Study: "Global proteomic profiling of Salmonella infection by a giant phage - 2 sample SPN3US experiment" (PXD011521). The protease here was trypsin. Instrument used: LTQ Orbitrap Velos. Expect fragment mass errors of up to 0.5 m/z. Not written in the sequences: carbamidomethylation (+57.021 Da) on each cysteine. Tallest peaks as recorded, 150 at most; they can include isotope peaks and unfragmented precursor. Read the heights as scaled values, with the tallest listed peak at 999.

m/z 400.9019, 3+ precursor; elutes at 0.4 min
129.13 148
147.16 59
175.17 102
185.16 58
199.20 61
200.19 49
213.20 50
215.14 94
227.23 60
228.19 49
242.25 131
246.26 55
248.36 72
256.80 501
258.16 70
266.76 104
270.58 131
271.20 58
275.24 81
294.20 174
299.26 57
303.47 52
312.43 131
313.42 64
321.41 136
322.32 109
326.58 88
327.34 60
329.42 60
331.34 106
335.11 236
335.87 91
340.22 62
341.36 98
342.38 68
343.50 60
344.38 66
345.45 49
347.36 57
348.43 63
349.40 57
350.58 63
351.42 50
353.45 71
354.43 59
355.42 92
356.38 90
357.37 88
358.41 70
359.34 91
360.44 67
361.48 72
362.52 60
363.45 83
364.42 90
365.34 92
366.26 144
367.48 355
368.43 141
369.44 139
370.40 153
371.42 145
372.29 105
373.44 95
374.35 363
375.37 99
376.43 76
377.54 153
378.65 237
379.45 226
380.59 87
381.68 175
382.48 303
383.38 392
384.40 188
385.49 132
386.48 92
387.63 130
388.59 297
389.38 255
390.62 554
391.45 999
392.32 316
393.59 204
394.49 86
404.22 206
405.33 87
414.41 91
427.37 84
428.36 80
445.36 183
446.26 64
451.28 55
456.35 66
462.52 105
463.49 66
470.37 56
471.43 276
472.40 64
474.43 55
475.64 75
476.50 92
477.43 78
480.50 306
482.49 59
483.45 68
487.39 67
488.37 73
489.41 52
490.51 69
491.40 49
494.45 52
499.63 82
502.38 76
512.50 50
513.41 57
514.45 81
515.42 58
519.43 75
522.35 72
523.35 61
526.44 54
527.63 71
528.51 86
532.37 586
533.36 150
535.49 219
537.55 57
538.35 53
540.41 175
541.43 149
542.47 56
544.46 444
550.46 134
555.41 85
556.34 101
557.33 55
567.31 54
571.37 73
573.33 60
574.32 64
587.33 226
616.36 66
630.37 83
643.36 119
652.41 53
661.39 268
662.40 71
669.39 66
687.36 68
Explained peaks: y1 +K = 147.16 | y2 +Q = 275.24 | y3 +V = 374.35 | y4 +A = 445.36 | y5 +S = 532.37 | y5++ = 266.76 | y6 +E = 661.39 | y6++ = 331.34 | y9++ +QGI = 480.50 | y10++ +K = 544.46 | b2 +LK = 242.25 | b3 +Q = 370.40 | b5 +GI = 540.41 | b6 +E = 669.39 | b8++ +SA = 414.41 | b4 or y4-H2O = 427.37 | y3 isotope = 375.37 | y4 isotope = 446.26 | y5 isotope = 533.36 | y6 isotope = 662.40
Leading candidate: LKQGIESAVQK
Reliability: confident, 99%
Mods: none | Formula: C52H93N15O17 | Calculated monoisotopic mass: 1199.6874 Da | Error: -2.9 ppm | Explained intensity: 19% | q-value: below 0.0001 | Order not fixed by the main ion series: G4-I5